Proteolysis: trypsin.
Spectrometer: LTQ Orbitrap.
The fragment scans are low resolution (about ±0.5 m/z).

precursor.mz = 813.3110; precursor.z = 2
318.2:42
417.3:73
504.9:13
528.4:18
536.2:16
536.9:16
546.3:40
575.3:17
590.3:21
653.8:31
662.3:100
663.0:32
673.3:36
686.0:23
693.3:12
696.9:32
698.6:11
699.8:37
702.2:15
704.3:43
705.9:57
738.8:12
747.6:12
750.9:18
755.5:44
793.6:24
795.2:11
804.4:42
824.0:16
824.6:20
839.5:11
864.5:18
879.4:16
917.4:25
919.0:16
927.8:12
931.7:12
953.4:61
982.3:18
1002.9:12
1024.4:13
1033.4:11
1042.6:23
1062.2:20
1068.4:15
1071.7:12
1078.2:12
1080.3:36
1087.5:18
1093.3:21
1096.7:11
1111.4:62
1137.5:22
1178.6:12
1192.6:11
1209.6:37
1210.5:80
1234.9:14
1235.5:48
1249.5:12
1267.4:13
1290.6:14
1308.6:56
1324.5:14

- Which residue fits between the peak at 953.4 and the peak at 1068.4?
  That is a gap of 115.0, so it matches aspartate (D) (residue mass 115.0).

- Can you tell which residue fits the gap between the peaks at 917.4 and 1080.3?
  The separation is 162.9, consistent with tyrosine (Y) at residue mass 163.1.

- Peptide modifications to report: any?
  Yes, the peptide has phosphorylation on S4.

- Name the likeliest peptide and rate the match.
  GFWS(ph)DEDYEVGGGK - secure, 99%

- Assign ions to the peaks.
  y(4)	318.2
y(5)	417.3
y(6)-H2O	528.4
y(6)	546.3
b(5)-H3PO4	575.3
y(12)-H3PO4²⁺	662.3
b(5)	673.3
b(6)-H3PO4	704.3
parent-H2O²⁺	804.4
y(8)	824.6
b(7)	917.4
y(9)	953.4
y(10)	1068.4
b(8)	1080.3
b(9)-H3PO4	1111.4
y(11)-H3PO4	1137.5
b(9)	1209.6
b(10)-H3PO4	1210.5
y(11)	1235.5
b(10)-H2O	1290.6
b(10)	1308.6
b(12)-H3PO4	1324.5

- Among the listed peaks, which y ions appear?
  y4, y5, y6, y8, y9, y10 and y11.

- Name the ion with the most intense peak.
  That peak, m/z 662.3, is y(12)-H3PO4²⁺: the last 12 residues (WSDEDYEVGGGK), charge 2+ after loss of phosphoric acid.

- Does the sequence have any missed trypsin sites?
  No missed sites.